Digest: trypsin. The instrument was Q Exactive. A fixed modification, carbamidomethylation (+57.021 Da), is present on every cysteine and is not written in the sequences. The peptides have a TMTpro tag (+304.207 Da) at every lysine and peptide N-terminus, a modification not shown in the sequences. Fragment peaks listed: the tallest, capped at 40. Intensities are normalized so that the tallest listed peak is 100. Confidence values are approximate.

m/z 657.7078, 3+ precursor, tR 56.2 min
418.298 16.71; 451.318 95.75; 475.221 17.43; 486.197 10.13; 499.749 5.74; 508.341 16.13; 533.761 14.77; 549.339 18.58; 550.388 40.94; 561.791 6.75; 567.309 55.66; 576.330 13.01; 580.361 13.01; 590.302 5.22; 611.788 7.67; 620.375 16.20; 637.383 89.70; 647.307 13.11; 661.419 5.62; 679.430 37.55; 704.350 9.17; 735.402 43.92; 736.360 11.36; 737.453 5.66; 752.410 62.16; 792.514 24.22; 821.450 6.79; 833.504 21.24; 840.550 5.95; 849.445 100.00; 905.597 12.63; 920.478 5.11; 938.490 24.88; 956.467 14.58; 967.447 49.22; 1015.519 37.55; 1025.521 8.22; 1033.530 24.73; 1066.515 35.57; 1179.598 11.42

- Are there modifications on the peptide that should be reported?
  Modifications to report: none.

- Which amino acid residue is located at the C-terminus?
  It is lysine (K).

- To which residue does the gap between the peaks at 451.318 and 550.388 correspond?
  A residue mass of 99.068, that of valine (V), matches the observed gap of 99.070.

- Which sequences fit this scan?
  {"EAACSSGVLLEVK": "very high"}

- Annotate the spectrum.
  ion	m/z
y1	451.318
y2	550.388
b3	576.330
y3-H2O	661.419
y3	679.430
b4	736.360
y4	792.514
y5	905.597
b7	967.447
b8	1066.515
b9	1179.598

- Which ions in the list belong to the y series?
  y1, y2, y3, y4 and y5.

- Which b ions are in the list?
  b3, b4, b7, b8 and b9.